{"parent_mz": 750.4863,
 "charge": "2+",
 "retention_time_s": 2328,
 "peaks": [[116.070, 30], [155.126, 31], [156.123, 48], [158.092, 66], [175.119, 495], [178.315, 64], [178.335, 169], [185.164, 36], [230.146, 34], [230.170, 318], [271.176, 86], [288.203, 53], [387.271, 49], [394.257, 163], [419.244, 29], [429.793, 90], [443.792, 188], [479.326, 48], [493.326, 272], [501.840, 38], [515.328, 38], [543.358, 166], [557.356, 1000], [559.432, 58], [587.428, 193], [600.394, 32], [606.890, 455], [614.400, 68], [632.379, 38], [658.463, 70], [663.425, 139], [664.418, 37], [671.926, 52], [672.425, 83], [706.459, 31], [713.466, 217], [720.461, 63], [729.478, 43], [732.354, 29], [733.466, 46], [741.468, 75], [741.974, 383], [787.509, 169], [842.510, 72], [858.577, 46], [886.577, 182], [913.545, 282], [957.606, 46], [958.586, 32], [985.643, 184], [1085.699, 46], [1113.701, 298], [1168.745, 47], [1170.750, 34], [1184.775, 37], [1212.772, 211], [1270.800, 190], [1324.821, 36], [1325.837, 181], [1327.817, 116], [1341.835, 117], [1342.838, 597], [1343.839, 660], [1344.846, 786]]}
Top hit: [TMT6plex]-K[TMT6plex]AEVVQVIR
ID confidence: almost certain, 99%
Mods: a TMT 6/10/11-plex tag on the N-terminus and a TMT 6/10/11-plex tag on K1
Calculated mass: 1498.9601 Da
Observed mass: 1498.958 Da
Identified fragments: 557.36: b6^2, 175.12: y1, 606.89: b7^2, 741.97: prec-17^2, 230.17: cleaved tag, 1113.70: b6, 913.55: y8, 493.33: b5^2, 713.47: y6, 1212.77: b7, 587.43: b1, 443.79: b4^2, 985.64: b5, 886.58: b4, 787.51: b3, 663.43: b8^2, 271.18: y2-17, 842.51: y7, 658.46: b2, 614.40: y5, 158.09: y1-17, 559.43: a1, 288.20: y2, 387.27: y3, 858.58: a4, 515.33: y4, 1184.78: a7

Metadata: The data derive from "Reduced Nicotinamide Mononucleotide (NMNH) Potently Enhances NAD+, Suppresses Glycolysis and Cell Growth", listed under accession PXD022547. The material is from Homo sapiens. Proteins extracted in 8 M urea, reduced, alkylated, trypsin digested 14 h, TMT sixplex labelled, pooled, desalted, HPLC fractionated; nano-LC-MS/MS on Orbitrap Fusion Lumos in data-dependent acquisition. The digest was prepared with trypsin. Instrument: Orbitrap Fusion Lumos; fragmentation: HCD.